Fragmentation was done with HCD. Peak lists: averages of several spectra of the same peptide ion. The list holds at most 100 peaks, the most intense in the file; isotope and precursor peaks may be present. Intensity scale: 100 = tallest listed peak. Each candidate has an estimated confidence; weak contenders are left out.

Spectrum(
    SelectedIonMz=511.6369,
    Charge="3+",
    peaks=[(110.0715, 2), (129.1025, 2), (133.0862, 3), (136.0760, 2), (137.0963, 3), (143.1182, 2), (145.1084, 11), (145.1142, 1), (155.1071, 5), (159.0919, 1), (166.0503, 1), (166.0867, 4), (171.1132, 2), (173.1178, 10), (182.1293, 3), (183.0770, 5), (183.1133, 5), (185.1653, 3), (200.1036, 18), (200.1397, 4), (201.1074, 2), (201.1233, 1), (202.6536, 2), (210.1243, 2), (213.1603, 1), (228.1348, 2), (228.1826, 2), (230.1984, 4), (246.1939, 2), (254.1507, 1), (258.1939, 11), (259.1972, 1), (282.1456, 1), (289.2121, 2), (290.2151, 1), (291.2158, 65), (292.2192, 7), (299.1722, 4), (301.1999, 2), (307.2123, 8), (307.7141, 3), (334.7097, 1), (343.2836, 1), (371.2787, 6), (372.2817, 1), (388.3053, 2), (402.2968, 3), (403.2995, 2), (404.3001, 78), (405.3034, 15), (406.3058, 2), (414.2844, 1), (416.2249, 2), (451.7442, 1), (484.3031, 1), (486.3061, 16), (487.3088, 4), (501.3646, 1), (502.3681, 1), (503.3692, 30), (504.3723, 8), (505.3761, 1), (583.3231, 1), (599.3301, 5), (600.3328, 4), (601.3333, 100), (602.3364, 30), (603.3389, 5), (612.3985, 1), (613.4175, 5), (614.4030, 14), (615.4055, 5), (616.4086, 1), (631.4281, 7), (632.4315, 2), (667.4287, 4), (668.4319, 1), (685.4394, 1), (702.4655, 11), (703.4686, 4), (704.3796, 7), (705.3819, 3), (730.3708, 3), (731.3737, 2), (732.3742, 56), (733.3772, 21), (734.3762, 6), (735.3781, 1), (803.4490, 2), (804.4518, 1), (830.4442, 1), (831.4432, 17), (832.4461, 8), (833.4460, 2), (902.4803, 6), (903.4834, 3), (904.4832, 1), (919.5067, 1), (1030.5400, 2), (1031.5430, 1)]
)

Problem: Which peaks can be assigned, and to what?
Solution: 291.2158 y_1 +K(itraq4), 404.3001 y_2 +L, 202.6536 y_2^2+, 503.3692 y_3 +V, 631.4281 y_4 +Q, 702.4655 y_5 +A, 258.1939 b_1 +(itraq4)-L, 371.2787 b_2 +I, 486.3061 b_3 +D, 601.3333 b_4 +D, 732.3742 b_5 +M, 831.4432 b_6 +V, 902.4803 b_7 +A, 1030.5400 b_8 +Q, 613.4175 y_4-H2O, 614.4030 y_4-NH3, 685.4394 y_5-NH3, 583.3231 b_4-H2O, 230.1984 a_1, 343.2836 a_2, 704.3796 a_5, 803.4490 a_6, 143.1182 VA-CO internal, 171.1132 VA internal, 185.1653 VL-CO internal, 200.1036 AQ internal, 200.1397 QV-CO internal, 213.1603 VL internal, 228.1348 QV internal, 299.1722 VAQ internal, 145.1084 cleaved tag, 201.1074 AQ internal 13C, 259.1972 b_1 13C, 292.2192 y_1 13C, 372.2817 b_2 13C, 405.3034 y_2 13C, 406.3058 y_2 13C2, 487.3088 b_3 13C, 504.3723 y_3 13C, 505.3761 y_3 13C2, 602.3364 b_4 13C, 603.3389 b_4 13C2, 615.4055 y_4-NH3 13C, 616.4086 y_4-NH3 13C2, 632.4315 y_4 13C, 703.4686 y_5 13C, 705.3819 a_5 13C, 733.3772 b_5 13C, 734.3762 b_5 13C2, 735.3781 b_5 13C3, 804.4518 a_6 13C, 832.4461 b_6 13C, 833.4460 b_6 13C2, 903.4834 b_7 13C, 904.4832 b_7 13C2, 1031.5430 b_8 13C

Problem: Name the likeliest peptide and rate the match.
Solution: (itraq4)-LIDDMVAQVLK(itraq4)
Estimated probability: 99%
Could also be: none

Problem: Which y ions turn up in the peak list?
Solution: y1, y2, y3, y4 and y5.

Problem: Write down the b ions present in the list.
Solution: b1, b2, b3, b4, b5, b6, b7 and b8.